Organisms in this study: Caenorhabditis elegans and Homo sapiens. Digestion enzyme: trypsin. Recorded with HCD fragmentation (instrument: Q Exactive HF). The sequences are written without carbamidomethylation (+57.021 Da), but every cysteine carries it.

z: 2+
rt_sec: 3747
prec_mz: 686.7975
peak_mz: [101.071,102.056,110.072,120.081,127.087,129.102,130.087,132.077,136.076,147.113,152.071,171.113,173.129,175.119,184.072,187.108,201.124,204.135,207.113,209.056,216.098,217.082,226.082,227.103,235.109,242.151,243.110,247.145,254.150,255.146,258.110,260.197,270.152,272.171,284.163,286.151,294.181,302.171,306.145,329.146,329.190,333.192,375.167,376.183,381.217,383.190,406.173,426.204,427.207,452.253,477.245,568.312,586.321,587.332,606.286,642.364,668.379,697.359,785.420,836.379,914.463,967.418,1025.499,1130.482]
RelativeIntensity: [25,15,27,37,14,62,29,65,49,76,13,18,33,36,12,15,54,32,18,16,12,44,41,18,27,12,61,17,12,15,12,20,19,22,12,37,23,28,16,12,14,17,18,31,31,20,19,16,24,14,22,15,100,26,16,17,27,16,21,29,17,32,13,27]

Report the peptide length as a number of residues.
Its length is 11 residues.

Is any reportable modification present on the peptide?
The answer is no.

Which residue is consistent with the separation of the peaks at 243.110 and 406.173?
The gap is 163.063, which matches tyrosine (Y), residue mass 163.063.

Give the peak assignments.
{"101.071": "Q immonium", "102.056": "E immonium", "129.102": "y1-H2O", "130.087": "y1-NH3", "136.076": "Y immonium", "147.113": "y1", "226.082": "b2-NH3", "243.110": "b2", "333.192": "y2", "406.173": "b3", "477.245": "y4", "606.286": "y5", "836.379": "y7", "967.418": "y8", "1130.482": "y9"}

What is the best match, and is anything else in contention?
NQYMTEEGSWK
Chance of being right: 0.99
Runners-up: none

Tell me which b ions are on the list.
b2 and b3.

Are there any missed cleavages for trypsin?
Zero.

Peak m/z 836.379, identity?
Assignment for m/z 836.379: y7, i.e. the last 7 residues (TEEGSWK), charge 1+.